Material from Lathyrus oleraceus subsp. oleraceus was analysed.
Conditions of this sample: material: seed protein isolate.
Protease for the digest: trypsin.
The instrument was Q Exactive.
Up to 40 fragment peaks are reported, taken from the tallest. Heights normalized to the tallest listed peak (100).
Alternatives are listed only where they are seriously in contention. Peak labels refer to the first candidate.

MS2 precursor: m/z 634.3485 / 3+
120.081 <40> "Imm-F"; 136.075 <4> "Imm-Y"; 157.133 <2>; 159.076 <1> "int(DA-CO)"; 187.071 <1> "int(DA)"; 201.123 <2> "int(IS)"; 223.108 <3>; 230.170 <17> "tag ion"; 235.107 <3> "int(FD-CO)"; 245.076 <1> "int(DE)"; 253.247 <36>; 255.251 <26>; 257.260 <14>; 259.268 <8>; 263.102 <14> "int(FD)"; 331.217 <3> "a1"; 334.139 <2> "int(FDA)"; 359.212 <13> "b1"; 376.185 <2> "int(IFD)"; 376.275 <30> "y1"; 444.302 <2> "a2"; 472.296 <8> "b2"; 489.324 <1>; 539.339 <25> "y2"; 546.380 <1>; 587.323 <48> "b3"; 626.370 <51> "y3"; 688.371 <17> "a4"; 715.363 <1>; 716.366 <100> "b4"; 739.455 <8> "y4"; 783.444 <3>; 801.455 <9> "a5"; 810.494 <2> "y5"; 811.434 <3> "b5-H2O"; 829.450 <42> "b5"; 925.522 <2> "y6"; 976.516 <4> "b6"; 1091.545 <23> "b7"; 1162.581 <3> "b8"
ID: (+229.16)-EIDEIFDAISYK(+229.16) - high
Mods: a TMT 6/10/11-plex tag on the N-terminus and a TMT 6/10/11-plex tag on K12; Chemical formula: C82[13C]8H139N15[15N]2O27; Calculated mass: 1900.0235 Da; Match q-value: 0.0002; Protein: Aminopeptidase (KIW84_051242, A0A9D4WJM1); Location: 434-445; Protein's organism: Pisum sativum; Neutral mass: 1900.024 Da; Residues whose order the peaks leave open: none